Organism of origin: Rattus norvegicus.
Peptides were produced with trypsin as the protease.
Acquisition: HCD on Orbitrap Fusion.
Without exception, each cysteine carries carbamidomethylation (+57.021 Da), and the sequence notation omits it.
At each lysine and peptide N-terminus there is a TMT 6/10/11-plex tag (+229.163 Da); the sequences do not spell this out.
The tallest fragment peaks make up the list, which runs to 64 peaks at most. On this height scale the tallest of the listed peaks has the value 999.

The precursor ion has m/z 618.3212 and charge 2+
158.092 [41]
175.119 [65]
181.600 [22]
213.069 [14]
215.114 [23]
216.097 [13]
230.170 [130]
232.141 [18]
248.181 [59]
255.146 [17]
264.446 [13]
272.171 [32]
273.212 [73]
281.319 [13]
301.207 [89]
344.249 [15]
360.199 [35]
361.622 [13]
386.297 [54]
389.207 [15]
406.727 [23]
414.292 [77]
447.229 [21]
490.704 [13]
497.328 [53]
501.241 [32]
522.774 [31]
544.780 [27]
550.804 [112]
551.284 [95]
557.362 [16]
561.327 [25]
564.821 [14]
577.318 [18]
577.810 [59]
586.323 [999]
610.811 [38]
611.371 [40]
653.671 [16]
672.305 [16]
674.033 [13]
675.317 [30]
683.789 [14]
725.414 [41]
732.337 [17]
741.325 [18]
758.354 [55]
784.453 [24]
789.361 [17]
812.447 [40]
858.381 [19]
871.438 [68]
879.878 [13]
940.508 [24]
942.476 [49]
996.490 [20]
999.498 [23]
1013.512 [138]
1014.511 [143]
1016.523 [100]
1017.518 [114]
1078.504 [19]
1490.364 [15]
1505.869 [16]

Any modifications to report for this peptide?
Yes; oxidation on M3.

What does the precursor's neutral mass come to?
M = (m/z − 1.00728) × 2 = 1234.628 Da.

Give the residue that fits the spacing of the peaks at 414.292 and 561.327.
The match is methionine (M) with oxidation: gap 147.035, residue mass 147.035.

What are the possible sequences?
ALM(ox)NNSQGR
Confidence: 99%

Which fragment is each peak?
586.323 p-CH4SO(2+) | 230.170 cleaved tag | 301.207 b1 | 414.292 b2 | 273.212 a1 | 871.438 y8-CH4SO | 175.119 y1 | 758.354 y7-CH4SO | 386.297 a2 | 497.328 b3-CH4SO | 725.414 b5-CH4SO | 158.092 y1-NH3 | 611.371 b4-CH4SO | 812.447 b6-CH4SO | 360.199 y3 | 675.317 y6 | 561.327 b3 | 940.508 b7-CH4SO | 215.114 y2-NH3 | 447.229 y4 | 232.141 y2